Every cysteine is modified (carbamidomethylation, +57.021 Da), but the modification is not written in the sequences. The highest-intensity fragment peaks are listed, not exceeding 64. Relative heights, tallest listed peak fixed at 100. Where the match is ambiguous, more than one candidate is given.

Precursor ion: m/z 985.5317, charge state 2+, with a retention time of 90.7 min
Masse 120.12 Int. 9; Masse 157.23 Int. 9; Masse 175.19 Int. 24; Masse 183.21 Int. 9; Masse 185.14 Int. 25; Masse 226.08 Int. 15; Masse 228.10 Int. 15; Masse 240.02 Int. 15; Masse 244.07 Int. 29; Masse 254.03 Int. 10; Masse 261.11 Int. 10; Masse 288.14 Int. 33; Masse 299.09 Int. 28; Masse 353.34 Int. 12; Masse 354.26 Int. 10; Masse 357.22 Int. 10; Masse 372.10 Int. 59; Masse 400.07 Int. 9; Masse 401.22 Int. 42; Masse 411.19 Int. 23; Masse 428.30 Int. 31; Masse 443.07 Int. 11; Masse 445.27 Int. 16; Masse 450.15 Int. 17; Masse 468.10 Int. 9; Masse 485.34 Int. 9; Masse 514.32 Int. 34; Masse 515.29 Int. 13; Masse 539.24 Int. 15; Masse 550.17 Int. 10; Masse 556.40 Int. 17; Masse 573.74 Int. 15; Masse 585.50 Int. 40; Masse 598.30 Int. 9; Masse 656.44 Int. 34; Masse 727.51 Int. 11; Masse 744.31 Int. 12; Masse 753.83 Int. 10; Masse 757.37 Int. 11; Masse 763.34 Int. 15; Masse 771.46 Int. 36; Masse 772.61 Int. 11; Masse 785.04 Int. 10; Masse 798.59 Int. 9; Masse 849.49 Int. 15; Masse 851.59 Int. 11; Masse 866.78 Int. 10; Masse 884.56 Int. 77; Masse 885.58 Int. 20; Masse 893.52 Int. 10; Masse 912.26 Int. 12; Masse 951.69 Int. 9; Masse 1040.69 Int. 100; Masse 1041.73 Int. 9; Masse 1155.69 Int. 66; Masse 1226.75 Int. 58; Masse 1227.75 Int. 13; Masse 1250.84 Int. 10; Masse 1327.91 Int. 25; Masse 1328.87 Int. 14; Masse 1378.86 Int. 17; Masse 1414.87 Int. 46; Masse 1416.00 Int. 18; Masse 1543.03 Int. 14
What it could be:
1) ALNEQSTADGVLDAALLIR: 0.99
Calculated mass: 1969.0480 Da; Precursor error: +0.4 ppm; Bonds covered: 16 of 18; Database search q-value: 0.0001
Matched peaks:
157.23,a2
175.19,y1
185.14,b2
288.14,y2
299.09,b3
401.22,y3
411.19,b4-NH3
428.30,b4
514.32,y4
515.29,y4 13C
539.24,b5-NH3
556.40,b5
585.50,y5
656.44,y6
727.51,b7-NH3
744.31,b7
771.46,y7
772.61,y7 13C
884.56,y8
885.58,y8 13C
893.52,y17^2
1040.69,y10
1041.73,y10 13C
1155.69,y11
1226.75,y12
1227.75,y12 13C
1327.91,y13
1328.87,y13 13C
1414.87,y14
1416.00,y14 13C
1543.03,y15

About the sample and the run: Taxon: Methylorubrum extorquens PA1. Experimental condition: strain: PA1; material: bacterial cells. The digestion used trypsin. Fragment spectra were generated by HCD and measured on Orbitrap Fusion. The fragment scans are low resolution (about ±0.5 m/z).